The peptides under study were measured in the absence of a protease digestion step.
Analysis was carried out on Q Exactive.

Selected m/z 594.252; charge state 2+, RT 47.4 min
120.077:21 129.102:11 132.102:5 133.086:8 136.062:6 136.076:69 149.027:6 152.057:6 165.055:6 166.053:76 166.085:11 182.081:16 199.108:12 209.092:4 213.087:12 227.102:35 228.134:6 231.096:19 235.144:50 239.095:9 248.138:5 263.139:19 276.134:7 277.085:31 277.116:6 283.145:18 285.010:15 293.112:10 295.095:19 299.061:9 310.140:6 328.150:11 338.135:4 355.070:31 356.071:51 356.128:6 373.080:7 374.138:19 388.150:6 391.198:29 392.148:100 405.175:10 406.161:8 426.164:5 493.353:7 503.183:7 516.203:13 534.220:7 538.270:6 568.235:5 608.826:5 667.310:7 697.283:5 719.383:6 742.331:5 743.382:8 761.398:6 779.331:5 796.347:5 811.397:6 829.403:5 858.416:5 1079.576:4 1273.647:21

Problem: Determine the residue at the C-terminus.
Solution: Methionine, i.e. M.

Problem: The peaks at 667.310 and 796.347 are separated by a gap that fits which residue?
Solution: Observed 129.037, residue mass 129.043, matched to glutamate (E).

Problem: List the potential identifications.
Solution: YVQFEEPEM[+15.9949] [0.99]

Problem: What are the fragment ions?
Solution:
166.053: y1 +M[+15.9949]
295.095: y2 +E
392.148: y3 +P
263.139: b2 +YV
391.198: b3 +Q
538.270: b4 +F
667.310: b5 +E
796.347: b6 +E
231.096: y2-CH4SO
277.085: y2-H2O
328.150: y3-CH4SO
374.138: y3-H2O
503.183: y4-H2O
779.331: b6-NH3
235.144: a2
199.108: EP-CO internal
209.092: EP-H2O internal
227.102: EP internal
228.134: VQ internal
248.138: QF-CO internal
276.134: QF internal
277.116: FE internal
388.150: FEE-H2O internal
405.175: QFE internal
406.161: FEE internal
534.220: QFEE internal
136.076: immonium Y

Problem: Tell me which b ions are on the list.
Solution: b2, b3, b4, b5 and b6.

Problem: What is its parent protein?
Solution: G-rich sequence factor 1 (GRSF1, Q12849), residues 294 to 302.